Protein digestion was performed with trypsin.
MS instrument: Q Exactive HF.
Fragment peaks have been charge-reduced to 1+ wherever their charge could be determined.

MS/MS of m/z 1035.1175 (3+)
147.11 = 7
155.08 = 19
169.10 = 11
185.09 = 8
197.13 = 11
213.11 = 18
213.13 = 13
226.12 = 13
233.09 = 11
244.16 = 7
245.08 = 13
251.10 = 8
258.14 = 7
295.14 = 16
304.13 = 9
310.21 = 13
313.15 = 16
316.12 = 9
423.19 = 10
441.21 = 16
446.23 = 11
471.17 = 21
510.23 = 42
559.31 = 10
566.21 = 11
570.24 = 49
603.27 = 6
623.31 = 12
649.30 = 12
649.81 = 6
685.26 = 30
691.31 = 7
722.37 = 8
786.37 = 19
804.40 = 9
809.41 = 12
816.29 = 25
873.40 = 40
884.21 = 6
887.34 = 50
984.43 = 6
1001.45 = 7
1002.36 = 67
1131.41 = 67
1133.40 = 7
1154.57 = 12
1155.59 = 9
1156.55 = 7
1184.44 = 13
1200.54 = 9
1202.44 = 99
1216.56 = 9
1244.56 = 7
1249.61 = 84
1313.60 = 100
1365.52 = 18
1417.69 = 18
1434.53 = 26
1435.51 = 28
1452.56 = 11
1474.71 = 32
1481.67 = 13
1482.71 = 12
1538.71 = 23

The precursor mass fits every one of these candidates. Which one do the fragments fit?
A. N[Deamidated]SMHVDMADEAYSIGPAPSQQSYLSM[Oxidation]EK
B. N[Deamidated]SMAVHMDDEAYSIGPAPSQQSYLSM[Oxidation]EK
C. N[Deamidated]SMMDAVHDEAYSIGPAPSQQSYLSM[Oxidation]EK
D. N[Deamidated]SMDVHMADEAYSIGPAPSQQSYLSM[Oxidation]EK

N[Deamidated]SMHVDMADEAYSIGPAPSQQSYLSM[Oxidation]EK, choice A.

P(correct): 0.95
Peak assignments: y_1+ (147.11), internal GP (155.08), internal PA (169.10), internal PS (185.09), internal GPA (226.12), internal YS-H2O (233.09), internal DE (245.08), internal YS (251.10), y_2-H2O+ (258.14), internal PSQ-H2O (295.14), internal PSQ (313.15), internal ADE (316.12), y_3+ (423.19), internal PSQQ (441.21), y_4-CH4SO+ (446.23), b_4+ (471.17), y_4+ (510.23), y_5-CH4SO+ (559.31), b_10++ (566.21), b_5+ (570.24), y_5+ (623.31), b_6+ (685.26), internal PSQQSY (691.31), y_6-CH4SO+ (722.37), y_6+ (786.37), y_7-CH4SO+ (809.41), b_7+ (816.29), y_7+ (873.40), b_8+ (887.34), y_8-NH3+ (984.43), y_8+ (1001.45), b_9+ (1002.36), b_10+ (1131.41), b_11-H2O+ (1184.44), b_11+ (1202.44), y_10+ (1216.56), y_11-CH4SO+ (1249.61), y_11+ (1313.60), b_12+ (1365.52), y_13-CH4SO+ (1417.69), b_13-H2O+ (1434.53), b_13-NH3+ (1435.51), b_13+ (1452.56), y_14-CH4SO+ (1474.71), y_13+ (1481.67), y_14+ (1538.71)